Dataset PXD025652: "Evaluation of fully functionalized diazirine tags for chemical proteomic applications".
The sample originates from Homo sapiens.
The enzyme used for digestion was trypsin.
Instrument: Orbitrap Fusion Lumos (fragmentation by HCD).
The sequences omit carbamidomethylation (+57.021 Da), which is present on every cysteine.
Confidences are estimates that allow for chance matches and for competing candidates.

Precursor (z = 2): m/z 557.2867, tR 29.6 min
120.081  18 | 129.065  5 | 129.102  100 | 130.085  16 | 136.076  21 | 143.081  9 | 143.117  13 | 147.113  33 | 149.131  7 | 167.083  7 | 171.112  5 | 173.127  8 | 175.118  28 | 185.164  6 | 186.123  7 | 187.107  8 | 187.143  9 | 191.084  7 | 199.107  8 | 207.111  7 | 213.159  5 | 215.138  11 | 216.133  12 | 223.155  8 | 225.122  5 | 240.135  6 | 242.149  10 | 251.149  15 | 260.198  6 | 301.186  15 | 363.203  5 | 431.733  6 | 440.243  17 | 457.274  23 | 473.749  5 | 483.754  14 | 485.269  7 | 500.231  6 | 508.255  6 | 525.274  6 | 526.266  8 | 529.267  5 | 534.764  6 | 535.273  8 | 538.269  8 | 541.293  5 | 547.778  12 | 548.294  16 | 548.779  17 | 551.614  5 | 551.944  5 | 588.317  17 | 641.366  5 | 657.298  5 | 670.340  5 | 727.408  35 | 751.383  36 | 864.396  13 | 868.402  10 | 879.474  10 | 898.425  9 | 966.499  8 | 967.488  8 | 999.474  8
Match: FSKYMPNVK
Certainty: high, 90%
Theoretical neutral mass: 1112.5689 Da; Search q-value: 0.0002; Organism: Homo sapiens; Stretches of unproven order: P6-N7
Ion assignments: {"F immonium": 120.081, "y1-H2O": 129.102, "y1-NH3": 130.085, "Y immonium": 136.076, "y1": 147.113, "a2": 207.111, "b3": 363.203, "y7-NH3 2+": 431.733, "y7 2+": 440.243, "y4": 457.274, "y8 2+": 483.754, "b4-H2O": 508.255, "b4": 526.266, "prec-H2O 2+": 548.294, "prec-NH3 2+": 548.779, "y5": 588.317, "b5": 657.298, "y6": 751.383, "b7": 868.402, "y7": 879.474, "y8": 966.499, "b8": 967.488}